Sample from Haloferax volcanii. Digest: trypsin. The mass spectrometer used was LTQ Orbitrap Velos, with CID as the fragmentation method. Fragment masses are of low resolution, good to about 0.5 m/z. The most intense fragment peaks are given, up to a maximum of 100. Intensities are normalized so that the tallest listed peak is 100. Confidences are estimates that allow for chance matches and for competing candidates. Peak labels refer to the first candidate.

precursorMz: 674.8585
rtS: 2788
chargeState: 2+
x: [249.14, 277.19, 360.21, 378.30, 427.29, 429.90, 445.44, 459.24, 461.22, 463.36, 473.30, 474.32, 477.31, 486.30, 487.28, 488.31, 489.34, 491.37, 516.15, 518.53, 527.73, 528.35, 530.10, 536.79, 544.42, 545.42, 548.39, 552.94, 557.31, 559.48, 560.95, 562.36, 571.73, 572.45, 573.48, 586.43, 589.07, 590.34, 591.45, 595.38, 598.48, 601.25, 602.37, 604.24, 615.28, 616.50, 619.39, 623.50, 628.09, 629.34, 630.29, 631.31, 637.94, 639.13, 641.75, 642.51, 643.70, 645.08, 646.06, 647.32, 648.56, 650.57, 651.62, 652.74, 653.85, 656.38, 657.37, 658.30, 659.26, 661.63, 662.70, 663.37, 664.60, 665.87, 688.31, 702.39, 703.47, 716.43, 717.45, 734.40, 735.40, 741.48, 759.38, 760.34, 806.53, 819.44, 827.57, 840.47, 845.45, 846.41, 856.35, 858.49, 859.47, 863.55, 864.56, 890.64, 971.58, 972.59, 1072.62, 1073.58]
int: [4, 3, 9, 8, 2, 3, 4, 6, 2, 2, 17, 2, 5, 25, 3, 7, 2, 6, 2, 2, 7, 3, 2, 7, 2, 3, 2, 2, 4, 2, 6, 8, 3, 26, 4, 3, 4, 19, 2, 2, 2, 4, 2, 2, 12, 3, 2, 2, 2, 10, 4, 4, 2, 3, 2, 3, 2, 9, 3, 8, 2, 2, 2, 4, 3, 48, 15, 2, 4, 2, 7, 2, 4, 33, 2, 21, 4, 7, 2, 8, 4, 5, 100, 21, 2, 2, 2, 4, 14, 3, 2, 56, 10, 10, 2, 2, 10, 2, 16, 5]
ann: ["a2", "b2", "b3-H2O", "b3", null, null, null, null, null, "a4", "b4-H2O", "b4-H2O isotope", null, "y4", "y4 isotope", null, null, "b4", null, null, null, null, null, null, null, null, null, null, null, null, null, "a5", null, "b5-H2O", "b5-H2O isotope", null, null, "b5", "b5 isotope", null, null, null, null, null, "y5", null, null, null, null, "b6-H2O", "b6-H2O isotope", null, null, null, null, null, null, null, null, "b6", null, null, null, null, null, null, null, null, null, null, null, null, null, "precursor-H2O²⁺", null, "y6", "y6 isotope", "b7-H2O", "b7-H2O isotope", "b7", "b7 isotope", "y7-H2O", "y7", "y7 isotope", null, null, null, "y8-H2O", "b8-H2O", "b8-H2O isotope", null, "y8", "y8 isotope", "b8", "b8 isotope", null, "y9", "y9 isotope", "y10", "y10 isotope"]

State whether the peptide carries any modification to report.
None to report.

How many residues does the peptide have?
The peptide is 12 residues long.

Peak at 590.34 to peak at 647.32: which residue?
That is a gap of 56.98, so it matches glycine (G) (residue mass 57.02).

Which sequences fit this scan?
YLTIVGSEPVDR
Conf.: 99%

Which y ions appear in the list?
y4, y5, y6, y7, y8, y9 and y10.

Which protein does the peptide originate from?
Methanogenesis regulatory protein FilR1 middle domain-containing protein (G3A49_11740, A0A6C0UTE8), residues 58 to 69 (not unique: other genes encoding it, 2).

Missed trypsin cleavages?
None were missed.